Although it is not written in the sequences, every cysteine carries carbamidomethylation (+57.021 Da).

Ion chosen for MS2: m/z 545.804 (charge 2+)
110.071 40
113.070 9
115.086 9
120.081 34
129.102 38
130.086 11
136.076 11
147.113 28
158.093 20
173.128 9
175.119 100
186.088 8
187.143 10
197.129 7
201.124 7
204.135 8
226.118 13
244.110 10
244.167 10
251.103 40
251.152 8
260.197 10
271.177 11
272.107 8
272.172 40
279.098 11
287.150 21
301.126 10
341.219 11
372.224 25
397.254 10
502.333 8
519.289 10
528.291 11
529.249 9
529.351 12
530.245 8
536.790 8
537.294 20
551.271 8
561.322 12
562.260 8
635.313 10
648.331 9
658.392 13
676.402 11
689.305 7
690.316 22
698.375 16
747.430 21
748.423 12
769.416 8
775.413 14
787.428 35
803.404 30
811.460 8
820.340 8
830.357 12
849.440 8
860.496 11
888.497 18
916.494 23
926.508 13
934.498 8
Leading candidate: FREEQLLR
Confidence in the match: near certain, 99%
Monoisotopic mass: 1089.5931 Da | Bonds covered: 6 of 7 | Protein match: Trichohyalin (TCHH, A0A3Q1LZM5) | Position in protein: 829-836 | Species: Bos taurus | Measured neutral mass: 1089.593 Da | Stretches of unproven order: F1-R2
Interpreted peaks: y1+ = 175.119 | y4+ = 529.351 | y5+ = 658.392 | y6+ = 787.428 | b4+ = 562.260 | b5+ = 690.316 | b6+ = 803.404 | b7+ = 916.494 | y1-NH3+ = 158.093 | y2-NH3+ = 271.177 | y6-H2O+ = 769.416 | y7-NH3+ = 926.508 | b2-NH3+ = 287.150 | a6+ = 775.413 | a7+ = 888.497 | parent-H2O++ = 536.790 | parent-NH3++ = 537.294 | imm(F) = 120.081

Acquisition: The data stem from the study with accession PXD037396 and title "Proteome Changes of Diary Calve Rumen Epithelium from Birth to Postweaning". Organism of origin: Bos taurus. The sample: strain: Holstein; material: rumen epithelium. Enzymatic digestion was performed using trypsin. The fragmentation method was HCD, and the measurements were made on Q Exactive HF.